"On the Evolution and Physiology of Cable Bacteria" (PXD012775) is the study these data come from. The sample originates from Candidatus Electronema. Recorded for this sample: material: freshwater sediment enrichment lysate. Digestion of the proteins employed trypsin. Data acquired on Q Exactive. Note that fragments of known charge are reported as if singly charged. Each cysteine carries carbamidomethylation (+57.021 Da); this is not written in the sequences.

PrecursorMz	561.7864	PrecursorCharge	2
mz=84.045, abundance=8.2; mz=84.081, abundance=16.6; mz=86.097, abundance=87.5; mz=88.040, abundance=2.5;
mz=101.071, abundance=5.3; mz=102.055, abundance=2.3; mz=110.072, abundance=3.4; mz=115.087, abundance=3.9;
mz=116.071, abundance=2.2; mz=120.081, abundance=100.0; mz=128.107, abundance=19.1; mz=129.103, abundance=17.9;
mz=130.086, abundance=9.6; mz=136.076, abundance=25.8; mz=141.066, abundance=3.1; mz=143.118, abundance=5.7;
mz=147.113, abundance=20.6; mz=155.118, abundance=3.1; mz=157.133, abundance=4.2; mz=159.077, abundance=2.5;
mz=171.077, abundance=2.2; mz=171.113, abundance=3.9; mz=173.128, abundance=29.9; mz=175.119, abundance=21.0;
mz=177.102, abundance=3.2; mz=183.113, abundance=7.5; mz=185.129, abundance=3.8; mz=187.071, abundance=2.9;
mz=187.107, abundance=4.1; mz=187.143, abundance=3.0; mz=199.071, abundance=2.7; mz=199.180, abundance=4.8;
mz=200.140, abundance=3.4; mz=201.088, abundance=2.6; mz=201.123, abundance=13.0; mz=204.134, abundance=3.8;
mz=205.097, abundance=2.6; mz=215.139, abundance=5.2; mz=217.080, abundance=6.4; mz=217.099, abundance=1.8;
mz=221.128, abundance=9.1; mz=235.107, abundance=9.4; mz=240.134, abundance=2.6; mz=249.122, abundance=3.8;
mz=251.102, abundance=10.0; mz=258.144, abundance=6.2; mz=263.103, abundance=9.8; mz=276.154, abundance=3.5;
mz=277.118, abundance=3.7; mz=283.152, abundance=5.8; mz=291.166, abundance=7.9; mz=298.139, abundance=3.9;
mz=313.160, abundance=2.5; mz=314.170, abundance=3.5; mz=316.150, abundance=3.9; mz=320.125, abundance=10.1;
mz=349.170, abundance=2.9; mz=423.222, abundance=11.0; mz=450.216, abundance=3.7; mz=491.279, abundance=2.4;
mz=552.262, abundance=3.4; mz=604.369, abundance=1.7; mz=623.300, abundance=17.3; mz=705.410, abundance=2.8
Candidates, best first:
1) VTDAIAEFEK (99%)
Mods: none
Molecular formula: C50H79N11O18
Matched intensity: 66%
Bond coverage: 7 of 9
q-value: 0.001
Source protein: Cytochrome c peroxidase (CDV28_10582, A0A521G3N0)
Position in protein: 160-169
Observed mass: 1121.558 Da
Matched peaks:
  84.045 imm(E-H2O)
  84.081 imm(K-NH3)
  86.097 imm(L/I)
  88.040 imm(D)
  102.055 imm(E)
  120.081 imm(F)
  129.103 y(1)-H2O
  130.086 y(1)-NH3
  147.113 y(1)
  157.133 int AI-CO
  159.077 int DA-CO
  173.128 a(2)
  183.113 b(2)-H2O
  185.129 int AI
  187.071 int DA
  199.071 int TD-H2O
  201.088 int AE
  201.123 b(2)
  217.080 int TD
  249.122 int EF-CO
  258.144 y(2)-H2O
  276.154 y(2)
  277.118 int EF
  298.139 b(3)-H2O
  314.170 int IAE
  316.150 b(3)
  423.222 y(3)
  552.262 y(4)
  623.300 y(5)